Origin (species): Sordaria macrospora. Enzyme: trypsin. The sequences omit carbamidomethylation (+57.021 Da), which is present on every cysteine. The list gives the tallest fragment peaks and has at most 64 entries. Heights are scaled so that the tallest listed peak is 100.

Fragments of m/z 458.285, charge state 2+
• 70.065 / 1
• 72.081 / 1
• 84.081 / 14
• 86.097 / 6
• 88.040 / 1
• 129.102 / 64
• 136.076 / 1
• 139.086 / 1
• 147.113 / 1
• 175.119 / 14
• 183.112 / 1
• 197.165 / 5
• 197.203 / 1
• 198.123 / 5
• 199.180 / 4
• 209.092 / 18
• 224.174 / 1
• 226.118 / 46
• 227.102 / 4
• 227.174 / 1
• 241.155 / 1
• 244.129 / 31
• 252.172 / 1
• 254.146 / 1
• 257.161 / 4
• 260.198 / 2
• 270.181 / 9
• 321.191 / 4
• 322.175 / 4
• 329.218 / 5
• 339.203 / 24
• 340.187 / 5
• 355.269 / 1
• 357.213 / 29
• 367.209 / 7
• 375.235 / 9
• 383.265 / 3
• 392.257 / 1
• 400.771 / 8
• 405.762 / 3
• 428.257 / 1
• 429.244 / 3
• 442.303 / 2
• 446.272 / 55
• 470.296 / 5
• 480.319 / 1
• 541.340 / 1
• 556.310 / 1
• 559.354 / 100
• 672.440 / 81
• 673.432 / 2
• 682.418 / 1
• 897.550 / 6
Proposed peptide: DKLIATVR, probability 99%
Formula: C40H74N12O12
Calculated mass: 914.5549 Da
Matched intensity: 75%
Bond coverage: 6 of 7
Source protein: MSC1 protein (SMACR_07332, A0A8S8ZCX6)
Precursor neutral mass: 914.555 Da
Fragment matches:
• 70.065 / 1 none
• 72.081 / 1 immonium V
• 84.081 / 14 immonium K-NH3
• 86.097 / 6 immonium L/I
• 88.040 / 1 a1
• 129.102 / 64 none
• 136.076 / 1 none
• 139.086 / 1 none
• 147.113 / 1 none
• 175.119 / 14 y1
• 183.112 / 1 none
• 197.165 / 5 none
• 197.203 / 1 none
• 198.123 / 5 none
• 199.180 / 4 internal LI-CO
• 209.092 / 18 none
• 224.174 / 1 none
• 226.118 / 46 b2-H2O
• 227.102 / 4 b2-NH3
• 227.174 / 1 internal LI
• 241.155 / 1 none
• 244.129 / 31 b2
• 252.172 / 1 none
• 254.146 / 1 none
• 257.161 / 4 y2-NH3
• 260.198 / 2 none
• 270.181 / 9 none
• 321.191 / 4 none
• 322.175 / 4 none
• 329.218 / 5 a3
• 339.203 / 24 b3-H2O
• 340.187 / 5 b3-NH3
• 355.269 / 1 internal KLI
• 357.213 / 29 b3
• 367.209 / 7 none
• 375.235 / 9 y3
• 383.265 / 3 none
• 392.257 / 1 y7-NH3^2+
• 400.771 / 8 y7^2+
• 405.762 / 3 none
• 428.257 / 1 y4-H2O
• 429.244 / 3 y4-NH3
• 442.303 / 2 a4
• 446.272 / 55 y4
• 470.296 / 5 b4
• 480.319 / 1 none
• 541.340 / 1 none
• 556.310 / 1 none
• 559.354 / 100 y5
• 672.440 / 81 y6
• 673.432 / 2 none
• 682.418 / 1 none
• 897.550 / 6 none